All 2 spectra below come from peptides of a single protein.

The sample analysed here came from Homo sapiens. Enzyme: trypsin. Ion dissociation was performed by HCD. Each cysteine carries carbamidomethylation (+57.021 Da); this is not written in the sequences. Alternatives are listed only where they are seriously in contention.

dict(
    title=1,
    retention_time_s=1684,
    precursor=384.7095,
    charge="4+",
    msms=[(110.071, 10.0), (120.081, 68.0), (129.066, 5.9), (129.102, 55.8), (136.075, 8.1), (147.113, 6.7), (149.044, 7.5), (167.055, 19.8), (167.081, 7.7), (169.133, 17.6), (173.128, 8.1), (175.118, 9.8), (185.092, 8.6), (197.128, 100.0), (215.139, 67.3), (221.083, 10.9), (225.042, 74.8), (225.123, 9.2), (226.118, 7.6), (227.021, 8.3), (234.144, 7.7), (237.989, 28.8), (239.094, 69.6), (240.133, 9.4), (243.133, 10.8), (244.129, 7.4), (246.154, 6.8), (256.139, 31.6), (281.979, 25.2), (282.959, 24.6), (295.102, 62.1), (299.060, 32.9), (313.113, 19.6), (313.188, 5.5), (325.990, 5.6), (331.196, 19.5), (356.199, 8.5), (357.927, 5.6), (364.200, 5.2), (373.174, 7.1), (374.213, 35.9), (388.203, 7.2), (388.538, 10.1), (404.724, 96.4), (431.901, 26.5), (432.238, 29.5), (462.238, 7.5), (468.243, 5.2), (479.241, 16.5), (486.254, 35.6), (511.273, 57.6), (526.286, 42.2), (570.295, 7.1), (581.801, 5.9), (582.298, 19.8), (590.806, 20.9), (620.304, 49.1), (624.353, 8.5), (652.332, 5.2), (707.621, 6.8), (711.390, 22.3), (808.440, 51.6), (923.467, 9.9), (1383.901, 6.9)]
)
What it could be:
- [+42.0106]-SILEKDPSIHQAR [very high]
Matched peaks:
mz,ion
110.071,immonium H
175.118,y1
215.139,a2
225.123,b2-18
243.133,b2
246.154,y2
256.139,y4^2
356.199,y6^2
373.174,internal EKD
374.213,y3
388.203,b10^3
388.538,b10^3 iso1
404.724,y7^2
431.901,y11^3
432.238,y11^3 iso1
462.238,y8^2
486.254,internal LEKD
511.273,y4
526.286,y9^2
582.298,y10-17^2
590.806,y10^2
624.353,y5
711.390,y6
808.440,y7
923.467,y8

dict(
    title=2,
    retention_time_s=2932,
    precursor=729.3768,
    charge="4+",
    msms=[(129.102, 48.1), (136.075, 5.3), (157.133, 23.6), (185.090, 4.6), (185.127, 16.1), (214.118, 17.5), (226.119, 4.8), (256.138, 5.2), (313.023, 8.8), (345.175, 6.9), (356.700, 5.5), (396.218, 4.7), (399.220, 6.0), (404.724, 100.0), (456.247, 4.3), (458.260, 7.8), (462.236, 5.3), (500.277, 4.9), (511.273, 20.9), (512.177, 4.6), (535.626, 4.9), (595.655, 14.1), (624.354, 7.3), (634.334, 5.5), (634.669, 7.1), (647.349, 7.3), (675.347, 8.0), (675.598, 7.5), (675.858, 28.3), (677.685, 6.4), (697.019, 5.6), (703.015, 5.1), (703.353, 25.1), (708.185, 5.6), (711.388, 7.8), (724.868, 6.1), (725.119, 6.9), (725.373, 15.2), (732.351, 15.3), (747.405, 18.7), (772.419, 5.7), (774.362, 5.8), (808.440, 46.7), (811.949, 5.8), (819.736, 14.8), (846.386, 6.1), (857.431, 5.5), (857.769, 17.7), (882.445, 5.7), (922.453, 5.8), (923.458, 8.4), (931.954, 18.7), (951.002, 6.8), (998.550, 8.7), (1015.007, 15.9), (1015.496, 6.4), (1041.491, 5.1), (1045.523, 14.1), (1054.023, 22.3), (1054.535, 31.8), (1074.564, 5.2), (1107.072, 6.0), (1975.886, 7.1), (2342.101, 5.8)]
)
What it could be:
- TDKLDEALEDYKSILEKDPSIHQAR [very high]
Matched peaks:
mz,ion
136.075,immonium Y
157.133,internal AL-28
185.090,internal PS
185.127,internal AL
256.138,y4^2
345.175,b3
396.218,y7-17^2
404.724,y7^2
458.260,b4
462.236,y8^2
511.273,y4
595.655,y15^3
624.354,y5
647.349,y11^2
703.015,b18^3
711.388,y6
724.868,precursor-18^4
725.119,precursor-17^4
725.373,precursor-17^4 iso1
747.405,y13^2
808.440,y7
819.736,y21^3
857.431,y22^3
923.458,y8
1015.007,y17^2
1015.496,b9
1045.523,b18-17^2
1054.023,b18^2
1107.072,y19^2

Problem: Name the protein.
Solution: Tetratricopeptide repeat protein 1 (TTC1, Q99614).

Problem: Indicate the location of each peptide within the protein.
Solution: TDKLDEALEDYKSILEKDPSIHQAR (202-226), SILEKDPSIHQAR (214-226).

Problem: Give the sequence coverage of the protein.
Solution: Of 292 residues, they cover 25 (9%).